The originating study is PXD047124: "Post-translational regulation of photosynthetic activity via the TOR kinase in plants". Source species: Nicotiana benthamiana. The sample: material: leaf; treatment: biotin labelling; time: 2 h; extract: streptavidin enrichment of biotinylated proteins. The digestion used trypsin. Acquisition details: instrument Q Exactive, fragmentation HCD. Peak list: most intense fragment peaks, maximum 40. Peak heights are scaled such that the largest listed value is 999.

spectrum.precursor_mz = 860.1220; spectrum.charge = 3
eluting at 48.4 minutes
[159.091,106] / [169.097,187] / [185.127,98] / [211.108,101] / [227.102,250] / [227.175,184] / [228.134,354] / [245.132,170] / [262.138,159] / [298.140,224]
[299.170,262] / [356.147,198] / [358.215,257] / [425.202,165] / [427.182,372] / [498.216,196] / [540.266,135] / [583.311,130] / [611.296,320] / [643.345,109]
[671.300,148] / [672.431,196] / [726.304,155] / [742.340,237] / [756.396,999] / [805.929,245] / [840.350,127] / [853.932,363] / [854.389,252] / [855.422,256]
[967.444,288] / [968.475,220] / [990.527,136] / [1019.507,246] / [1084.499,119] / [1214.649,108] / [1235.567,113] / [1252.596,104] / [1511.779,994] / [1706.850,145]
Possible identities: {"APEEALMILVPEAYQNHPTLTIK": "99%"}
PTMs: none; Mass error: -2.7 ppm; Intensity explained: 64%; Backbone bonds with an ion: 12 of 22; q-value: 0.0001; Precursor neutral mass: 2577.344 Da; Order not shown by the fragments: A1-P2, P11-E12, Y14-H17, P18-K23
Peak annotations:
169.097 b2
185.127 internal AL
227.102 internal PE
227.175 internal IL
245.132 internal LM
298.140 b3
356.147 internal PEE
358.215 internal LMI
427.182 b4
498.216 b5
540.266 internal PEEAL
583.311 a6
611.296 b6
643.345 y11 2+
671.300 internal PEEALM
672.431 y6
742.340 b7
756.396 y13 2+
805.929 y14 2+
855.422 b8
1214.649 y10
1511.779 y13